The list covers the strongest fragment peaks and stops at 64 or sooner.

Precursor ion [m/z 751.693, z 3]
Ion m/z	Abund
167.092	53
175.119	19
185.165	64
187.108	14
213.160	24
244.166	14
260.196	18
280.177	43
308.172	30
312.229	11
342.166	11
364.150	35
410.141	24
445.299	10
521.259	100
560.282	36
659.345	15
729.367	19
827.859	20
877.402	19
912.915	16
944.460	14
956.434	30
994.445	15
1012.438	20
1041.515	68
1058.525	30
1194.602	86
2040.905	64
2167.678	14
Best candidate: VLESAVANAEH(+57.02)NEGADVDDLK
Assignment confidence: 0.10
Other possibilities: VLESAVANAEHNEGAD(+57.02)VDDLK, 0.05; VLESAVANAEHNEGADVD(+57.02)DLK, 0.05; VLESAVANAEHNEGADVDD(+57.02)LK, 0.05
Too few site-determining ions to place the modification firmly.
Observed mass: 2252.057 Da
Ions assigned for the first candidate: 185.165 a2, 213.160 b2, 260.196 y2, 827.859 y15^2, 877.402 y16^2, 912.915 y17^2, 956.434 y18^2, 1012.438 y19-NH3^2, 2040.905 y19

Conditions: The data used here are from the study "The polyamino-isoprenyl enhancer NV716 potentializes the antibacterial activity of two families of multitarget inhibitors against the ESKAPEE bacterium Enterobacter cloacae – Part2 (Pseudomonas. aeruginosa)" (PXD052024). The sample was prepared from Pseudomonas aeruginosa BWHPSA046. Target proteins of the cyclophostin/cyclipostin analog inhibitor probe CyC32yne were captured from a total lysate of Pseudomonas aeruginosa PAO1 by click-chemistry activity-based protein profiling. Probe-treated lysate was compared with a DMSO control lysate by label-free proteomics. Sample conditions: strain: PAO1; material: total cell lysate; extract: streptavidin enrichment of desthiobiotin-clicked proteins. The peptides come from proteins digested with trypsin. Instrument: Q Exactive Plus. Fragments with a clear isotope pattern were recalculated as singly charged ions.